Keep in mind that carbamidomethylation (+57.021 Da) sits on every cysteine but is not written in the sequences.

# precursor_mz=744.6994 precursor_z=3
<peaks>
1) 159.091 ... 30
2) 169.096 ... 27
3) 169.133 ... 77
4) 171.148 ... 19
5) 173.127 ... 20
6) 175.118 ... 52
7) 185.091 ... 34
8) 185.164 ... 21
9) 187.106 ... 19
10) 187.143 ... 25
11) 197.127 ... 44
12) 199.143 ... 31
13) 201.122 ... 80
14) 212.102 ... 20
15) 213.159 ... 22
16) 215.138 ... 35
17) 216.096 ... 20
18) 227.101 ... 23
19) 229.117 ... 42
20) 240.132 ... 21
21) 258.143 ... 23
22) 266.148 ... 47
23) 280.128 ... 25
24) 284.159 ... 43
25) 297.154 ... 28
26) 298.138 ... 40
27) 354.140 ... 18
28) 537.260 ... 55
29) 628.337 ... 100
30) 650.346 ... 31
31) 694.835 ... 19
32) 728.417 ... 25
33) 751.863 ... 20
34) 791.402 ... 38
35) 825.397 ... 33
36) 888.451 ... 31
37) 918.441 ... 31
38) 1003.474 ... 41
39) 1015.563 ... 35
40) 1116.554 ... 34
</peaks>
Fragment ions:
| m/z | ion |
|---|---|
| 175.12 | y1 |
| 537.26 | y5 |
| 650.35 | y6 |
| 888.45 | y8 |
| 1003.47 | y9 |
| 1116.55 | y10 |
| 694.84 | y13(2+) |
| 751.86 | y14(2+) |
| 825.40 | y15(2+) |
| 918.44 | y17(2+) |
| 298.14 | b3 |
| 280.13 | b3-H2O |
| 266.15 | int(SPV-H2O) |
| 284.16 | int(SPV) |
| 354.14 | int(DTH) |
Candidates, best first:
  [Acetyl]-ASPVSVFNSNALDTHISSTSR - very high
Mods: acetylation on the N-terminus
Calculated mass: 2231.0818 Da
Matched intensity: 38%
Cleavages seen: 11 of 20
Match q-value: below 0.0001
Organism: Sparus aurata
Observed mass: 2231.076 Da
Residues whose order the peaks leave open: A1-P3, S5-V6, S9-A11, T14-H15, S17-S20

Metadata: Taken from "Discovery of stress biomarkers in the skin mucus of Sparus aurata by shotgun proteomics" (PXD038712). Biological source: Sparus aurata. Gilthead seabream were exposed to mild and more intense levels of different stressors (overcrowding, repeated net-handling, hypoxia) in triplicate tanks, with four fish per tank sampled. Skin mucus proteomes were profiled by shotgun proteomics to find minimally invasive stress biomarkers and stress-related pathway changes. Experimental condition: material: skin mucus; treatment: hypoxia. Digestion enzyme: trypsin. The instrument was Q Exactive.